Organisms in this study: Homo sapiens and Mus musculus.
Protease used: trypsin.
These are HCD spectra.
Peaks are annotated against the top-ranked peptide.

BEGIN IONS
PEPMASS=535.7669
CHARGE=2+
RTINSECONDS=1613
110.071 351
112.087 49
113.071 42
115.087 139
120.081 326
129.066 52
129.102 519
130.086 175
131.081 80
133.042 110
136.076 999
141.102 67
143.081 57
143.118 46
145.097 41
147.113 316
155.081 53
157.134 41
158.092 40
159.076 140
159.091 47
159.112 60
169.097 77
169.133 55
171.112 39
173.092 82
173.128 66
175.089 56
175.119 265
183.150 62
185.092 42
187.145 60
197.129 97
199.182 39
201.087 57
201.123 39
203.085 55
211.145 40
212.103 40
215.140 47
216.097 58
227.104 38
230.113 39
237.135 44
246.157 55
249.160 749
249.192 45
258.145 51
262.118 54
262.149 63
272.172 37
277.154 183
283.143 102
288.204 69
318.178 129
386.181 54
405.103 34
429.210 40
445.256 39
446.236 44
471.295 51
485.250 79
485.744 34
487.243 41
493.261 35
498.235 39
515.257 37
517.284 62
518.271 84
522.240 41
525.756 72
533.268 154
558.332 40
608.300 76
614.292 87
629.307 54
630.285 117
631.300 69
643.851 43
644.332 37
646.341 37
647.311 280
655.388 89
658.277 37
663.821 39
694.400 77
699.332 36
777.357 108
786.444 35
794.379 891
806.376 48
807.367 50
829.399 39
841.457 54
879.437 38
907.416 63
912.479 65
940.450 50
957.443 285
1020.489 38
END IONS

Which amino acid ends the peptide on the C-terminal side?
Lysine, K.

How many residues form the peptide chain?
Peptide length = 9 residues.

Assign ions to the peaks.
- y1 +K, 147.113
- y3 +GN, 318.178
- y4 +Q, 446.236
- y5 +S, 533.268
- y6 +N, 647.311
- y7 +F, 794.379
- y8 +Y, 957.443
- b2 +LY, 277.154
- y1-H2O, 129.102
- y1-NH3, 130.086
- y4-NH3, 429.210
- y5-H2O, 515.257
- y6-NH3, 630.285
- y7-NH3, 777.357
- a2, 249.160
- int(SQ), 216.097
- int(FN), 262.118
- F immonium, 120.081
- Y immonium, 136.076

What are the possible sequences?
LYFNSQGNK
Chance of being right: 99%

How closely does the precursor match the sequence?
Error 0.0 ppm vs. calculated m/z 535.7669.

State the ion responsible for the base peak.
The ion Y immonium gives the peak at m/z 136.076; it corresponds to the immonium ion of tyrosine.

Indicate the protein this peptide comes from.
DmX-like protein 2 (DMXL2, Q8TDJ6, Homo sapiens), residues 2812 to 2820; it is shared, with other genes numbering 1.